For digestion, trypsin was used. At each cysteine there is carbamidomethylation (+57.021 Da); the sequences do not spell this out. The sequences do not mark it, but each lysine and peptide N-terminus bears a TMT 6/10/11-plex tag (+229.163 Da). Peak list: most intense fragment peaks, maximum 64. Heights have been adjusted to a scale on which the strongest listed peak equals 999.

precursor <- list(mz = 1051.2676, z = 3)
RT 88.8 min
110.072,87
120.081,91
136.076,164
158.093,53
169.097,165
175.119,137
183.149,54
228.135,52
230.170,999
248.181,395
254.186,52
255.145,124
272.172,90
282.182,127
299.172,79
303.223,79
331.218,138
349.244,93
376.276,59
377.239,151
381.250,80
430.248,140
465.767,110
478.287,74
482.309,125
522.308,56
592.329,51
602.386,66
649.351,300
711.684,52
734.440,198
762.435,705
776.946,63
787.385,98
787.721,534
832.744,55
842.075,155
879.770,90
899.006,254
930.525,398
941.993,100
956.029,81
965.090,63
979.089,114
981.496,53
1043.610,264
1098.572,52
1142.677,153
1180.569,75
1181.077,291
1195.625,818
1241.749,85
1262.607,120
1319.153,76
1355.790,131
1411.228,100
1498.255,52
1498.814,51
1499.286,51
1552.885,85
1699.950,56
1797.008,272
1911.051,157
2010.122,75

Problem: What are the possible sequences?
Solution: FTGGGLPAIVVNPFKPGGCTAGLPLPR (99%)

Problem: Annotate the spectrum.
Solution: 120.08 = imm F | 158.09 = y1-NH3+ | 169.10 = internal PA | 175.12 = y1+ | 228.14 = internal GGL | 230.17 = tag ion | 255.15 = y2-NH3+ | 272.17 = y2+ | 282.18 = internal LPA | 349.24 = a1+ | 377.24 = b1+ | 381.25 = internal PAIV | 478.29 = b2+ | 482.31 = y4+ | 592.33 = b4+ | 602.39 = internal PFK | 649.35 = b5+ | 734.44 = a6+ | 762.44 = b6+ | 776.95 = y13++ | 899.01 = y15++ | 930.53 = b8+ | 956.03 = y16++ | 979.09 = b15++ | 1043.61 = b9+ | 1098.57 = y11+ | 1142.68 = b10+ | 1195.63 = y12+ | 1241.75 = b11+ | 1355.79 = b12+ | 1552.89 = y13+ | 1699.95 = y14+ | 1797.01 = y15+ | 1911.05 = y16+ | 2010.12 = y17+

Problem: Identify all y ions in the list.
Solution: y1, y2, y4, y11, y12, y13, y14, y15, y16 and y17.

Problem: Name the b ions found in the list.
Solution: b1, b2, b4, b5, b6, b8, b9, b10, b11, b12 and b15.

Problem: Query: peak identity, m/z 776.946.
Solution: The ion at m/z 776.946 is y13++, corresponding to the last 13 residues (KPGGCTAGLPLPR), charge 2+.